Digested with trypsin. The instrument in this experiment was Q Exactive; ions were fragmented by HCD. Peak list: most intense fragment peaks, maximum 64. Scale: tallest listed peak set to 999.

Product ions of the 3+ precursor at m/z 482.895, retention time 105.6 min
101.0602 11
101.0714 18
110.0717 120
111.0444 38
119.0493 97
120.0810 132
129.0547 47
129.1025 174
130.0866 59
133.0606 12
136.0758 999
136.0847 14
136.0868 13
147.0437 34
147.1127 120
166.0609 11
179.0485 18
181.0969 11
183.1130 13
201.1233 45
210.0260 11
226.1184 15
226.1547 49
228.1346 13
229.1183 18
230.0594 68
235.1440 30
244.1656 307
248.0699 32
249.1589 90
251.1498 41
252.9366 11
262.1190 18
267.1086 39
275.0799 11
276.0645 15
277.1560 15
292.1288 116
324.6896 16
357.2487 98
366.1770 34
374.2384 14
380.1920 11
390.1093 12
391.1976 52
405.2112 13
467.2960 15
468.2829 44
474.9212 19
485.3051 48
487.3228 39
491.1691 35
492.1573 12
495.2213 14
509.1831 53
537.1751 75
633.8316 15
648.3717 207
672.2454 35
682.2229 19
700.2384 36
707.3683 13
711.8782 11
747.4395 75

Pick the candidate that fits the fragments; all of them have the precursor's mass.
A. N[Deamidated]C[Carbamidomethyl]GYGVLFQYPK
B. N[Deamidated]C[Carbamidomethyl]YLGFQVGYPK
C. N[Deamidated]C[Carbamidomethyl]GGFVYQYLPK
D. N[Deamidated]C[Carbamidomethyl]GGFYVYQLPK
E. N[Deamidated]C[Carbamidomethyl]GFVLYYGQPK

D, i.e. N[Deamidated]C[Carbamidomethyl]GGFYVYQLPK. Series b and y, matched ions: 3 for A, 3 for B, 8 for C, 11 for D and 3 for E.

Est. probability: 0.99
Peaks accounted for: y1 (147.11), y2 (244.17), y3 (357.25), y4 (485.31), y5 (648.37), y5++ (324.69), y6 (747.44), b2 (276.06), b4 (390.11), b5 (537.18), b6 (700.24), y1-H2O (129.10), y1-NH3 (130.09), y2-H2O (226.15), y4-H2O (467.30), y4-NH3 (468.28), b6-H2O (682.22), a2 (248.07), a5 (509.18), a6 (672.25), int GGF (262.12), int C[Carbamidomethyl]GG (275.08), int YQ (292.13), int VYQ (391.20), int YQL (405.21), immonium Q (101.07), immonium F (120.08), immonium Y (136.08)